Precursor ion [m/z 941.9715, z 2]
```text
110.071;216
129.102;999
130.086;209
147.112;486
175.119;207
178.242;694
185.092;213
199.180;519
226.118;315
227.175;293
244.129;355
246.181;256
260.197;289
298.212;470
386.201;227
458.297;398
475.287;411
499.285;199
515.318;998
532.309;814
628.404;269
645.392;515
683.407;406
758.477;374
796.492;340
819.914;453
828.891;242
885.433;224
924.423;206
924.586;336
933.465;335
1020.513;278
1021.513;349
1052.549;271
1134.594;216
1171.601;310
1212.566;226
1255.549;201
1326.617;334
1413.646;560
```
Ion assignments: 147.112 y1; 260.197 y2; 458.297 y4; 515.318 y5; 628.404 y6; 1052.549 y10; 1212.566 y11; 1326.617 y12; 1413.646 y13; 828.891 y15(2+); 885.433 y16(2+); 227.175 b2; 1255.549 b11; 129.102 y1-H2O; 130.086 y1-NH3; 199.180 a2; 933.465 prec-NH3(2+)
Sequence: LLDKSNC(cam)M(diox)GGFIGPTIK
Confidence in the match: 85%
Also possible: something else [15%]
Modified residues: carbamidomethylation on C7 and dioxidation on M8 | Elemental formula: C81H135N21O26S2 | Precursor mass error: -2.3 ppm | Share of listed intensity explained: 46% | Cleavages seen: 11 of 16 | Measured neutral mass: 1881.928 Da

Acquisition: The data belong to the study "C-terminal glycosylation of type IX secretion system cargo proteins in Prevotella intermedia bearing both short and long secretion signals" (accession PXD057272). Organism: Prevotella intermedia ATCC 25611 = DSM 20706. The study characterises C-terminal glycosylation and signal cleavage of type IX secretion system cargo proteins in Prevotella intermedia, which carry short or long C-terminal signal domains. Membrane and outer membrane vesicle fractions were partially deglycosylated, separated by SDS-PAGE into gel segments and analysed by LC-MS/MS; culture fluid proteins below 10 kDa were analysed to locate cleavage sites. The proteins underwent trypsin digestion. The measurements were made on Orbitrap Fusion Lumos.